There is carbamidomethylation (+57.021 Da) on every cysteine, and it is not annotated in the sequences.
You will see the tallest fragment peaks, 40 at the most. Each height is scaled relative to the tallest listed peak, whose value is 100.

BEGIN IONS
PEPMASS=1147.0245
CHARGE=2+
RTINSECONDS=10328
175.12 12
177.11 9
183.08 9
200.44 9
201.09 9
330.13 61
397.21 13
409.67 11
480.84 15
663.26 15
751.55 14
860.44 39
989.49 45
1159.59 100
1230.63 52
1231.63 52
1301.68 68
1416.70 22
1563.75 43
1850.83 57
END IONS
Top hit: EAELGDDFDAAGLELQESVER
Assignment confidence: 99%
Modifications: none
Formula: C96H149N25O40
Calculated monoisotopic mass: 2292.0394 Da
Explained intensity: 87%
Source protein: Phosphoribosylformylglycinamidine synthase (purL, Q9HXN2)
Organism: Pseudomonas aeruginosa
Precursor neutral mass: 2292.034 Da
Peak annotations:
175.12 → y1+
860.44 → y7+
989.49 → y8+
1159.59 → y10+
1230.63 → y11+
1301.68 → y12+
1416.70 → y13+
1563.75 → y14+
1850.83 → y17+
201.09 → b2+
330.13 → b3+
183.08 → b2-H2O+
1231.63 → y11+ isotope

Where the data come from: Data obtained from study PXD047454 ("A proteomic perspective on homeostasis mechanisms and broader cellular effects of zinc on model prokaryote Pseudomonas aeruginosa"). The sample originates from Pseudomonas aeruginosa PAO1. Sample details: material: cells; medium: M9 minimal medium; time: 16 h (mid-log phase). Proteolysis was carried out with trypsin. Instrument: Q Exactive.